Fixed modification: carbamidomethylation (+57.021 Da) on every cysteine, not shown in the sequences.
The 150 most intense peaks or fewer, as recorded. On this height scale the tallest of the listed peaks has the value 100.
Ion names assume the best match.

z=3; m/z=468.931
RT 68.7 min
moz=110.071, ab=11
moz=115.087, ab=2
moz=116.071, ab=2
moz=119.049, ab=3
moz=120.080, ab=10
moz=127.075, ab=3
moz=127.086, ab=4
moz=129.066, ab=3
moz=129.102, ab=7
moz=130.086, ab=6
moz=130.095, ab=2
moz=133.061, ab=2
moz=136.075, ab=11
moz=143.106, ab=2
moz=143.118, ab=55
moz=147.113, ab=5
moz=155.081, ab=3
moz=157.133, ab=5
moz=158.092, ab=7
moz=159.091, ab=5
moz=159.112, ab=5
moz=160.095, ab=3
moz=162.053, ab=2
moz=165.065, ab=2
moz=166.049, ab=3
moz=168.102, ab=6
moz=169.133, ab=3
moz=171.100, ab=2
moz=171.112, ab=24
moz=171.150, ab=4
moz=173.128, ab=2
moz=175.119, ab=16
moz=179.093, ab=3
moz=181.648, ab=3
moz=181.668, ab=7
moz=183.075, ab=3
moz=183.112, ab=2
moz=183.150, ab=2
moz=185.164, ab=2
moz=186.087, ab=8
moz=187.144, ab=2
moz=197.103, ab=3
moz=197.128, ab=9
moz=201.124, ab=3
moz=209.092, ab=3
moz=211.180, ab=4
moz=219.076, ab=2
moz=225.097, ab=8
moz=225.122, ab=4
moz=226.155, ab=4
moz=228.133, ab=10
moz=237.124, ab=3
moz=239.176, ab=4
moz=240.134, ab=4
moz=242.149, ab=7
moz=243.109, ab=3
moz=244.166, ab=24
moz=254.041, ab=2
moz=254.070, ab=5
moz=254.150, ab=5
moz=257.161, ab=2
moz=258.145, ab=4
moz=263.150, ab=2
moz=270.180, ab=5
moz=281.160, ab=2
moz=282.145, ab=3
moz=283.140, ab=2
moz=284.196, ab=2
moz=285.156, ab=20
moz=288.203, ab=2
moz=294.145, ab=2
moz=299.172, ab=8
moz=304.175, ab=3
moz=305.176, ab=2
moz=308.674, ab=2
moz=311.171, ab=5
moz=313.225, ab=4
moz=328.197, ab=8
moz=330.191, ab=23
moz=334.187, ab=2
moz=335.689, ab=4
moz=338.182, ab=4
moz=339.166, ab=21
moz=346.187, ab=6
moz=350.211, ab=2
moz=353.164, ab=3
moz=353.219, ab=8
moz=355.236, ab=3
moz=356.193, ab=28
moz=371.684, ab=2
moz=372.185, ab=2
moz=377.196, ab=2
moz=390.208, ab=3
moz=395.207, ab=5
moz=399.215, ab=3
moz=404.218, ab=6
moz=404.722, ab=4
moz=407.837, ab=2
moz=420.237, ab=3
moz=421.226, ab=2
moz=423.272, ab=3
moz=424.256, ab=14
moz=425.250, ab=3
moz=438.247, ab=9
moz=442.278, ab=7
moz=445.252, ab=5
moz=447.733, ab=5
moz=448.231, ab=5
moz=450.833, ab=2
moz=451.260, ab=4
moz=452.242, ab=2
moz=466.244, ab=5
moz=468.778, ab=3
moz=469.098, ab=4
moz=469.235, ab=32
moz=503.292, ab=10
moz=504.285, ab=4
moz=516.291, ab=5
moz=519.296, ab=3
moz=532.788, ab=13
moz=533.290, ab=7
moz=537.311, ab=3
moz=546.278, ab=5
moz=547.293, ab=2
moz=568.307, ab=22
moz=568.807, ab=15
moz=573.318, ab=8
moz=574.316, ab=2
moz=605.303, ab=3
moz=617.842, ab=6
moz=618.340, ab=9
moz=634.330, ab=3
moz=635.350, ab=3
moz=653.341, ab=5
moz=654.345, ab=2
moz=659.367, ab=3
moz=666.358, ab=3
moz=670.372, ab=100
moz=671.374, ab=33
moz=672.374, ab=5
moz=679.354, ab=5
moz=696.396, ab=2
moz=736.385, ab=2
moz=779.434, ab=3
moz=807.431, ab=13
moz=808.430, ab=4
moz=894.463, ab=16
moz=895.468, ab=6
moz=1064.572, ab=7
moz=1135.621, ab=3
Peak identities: 175.119 y(1)+, 288.203 y(2)+, 442.278 y(4)+, 573.318 y(5)+, 670.372 y(6)+, 335.689 y(6)++, 807.431 y(7)+, 404.218 y(7)++, 894.463 y(8)+, 447.733 y(8)++, 1064.572 y(10)+, 532.788 y(10)++, 568.307 y(11)++, 617.842 y(12)++, 445.252 y(13)+++, 171.112 b(2)+, 270.180 b(3)+, 158.092 y(1)-NH3+, 425.250 y(4)-NH3+, 653.341 y(6)-NH3+, 143.118 a(2)+, 127.086 internal GP-CO, 129.066 internal AG, 155.081 internal GP, 173.128 internal LS-CO, 183.112 internal LS-H2O, 197.103 internal SH-CO, 201.124 internal LS, 225.097 internal SH, 228.133 internal VAG, 240.134 internal GLS-H2O, 242.149 internal AGL, 258.145 internal GLS, 338.182 internal LSH, 395.207 internal GLSH, 110.071 imm H, 404.722 y(7)++ iso1, 448.231 y(8)++ iso1, 533.290 y(10)++ iso1, 568.807 y(11)++ iso1, 654.345 y(6)-NH3+ iso1, 671.374 y(6)+ iso1, 672.374 y(6)+ iso2, 808.430 y(7)+ iso1, 895.468 y(8)+ iso1
Sequence: AVVAGLSHPMGPLR
How sure: 99%
Theoretical neutral mass: 1403.7707 Da
Matched intensity: 48%
Cleavages seen: 11 of 13
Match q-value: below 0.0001
Protein match: 3-hydroxybutyryl-CoA dehydrogenase (fadB2, P9WNP7)
Position in protein: 221-234
Order not shown by the fragments: G5-L6, G11-P12

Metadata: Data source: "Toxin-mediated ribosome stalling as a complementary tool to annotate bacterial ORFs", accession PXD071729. Sample source (organism): Mycobacterium tuberculosis H37Rv. Digestion protease: trypsin. Instrument = Orbitrap Eclipse.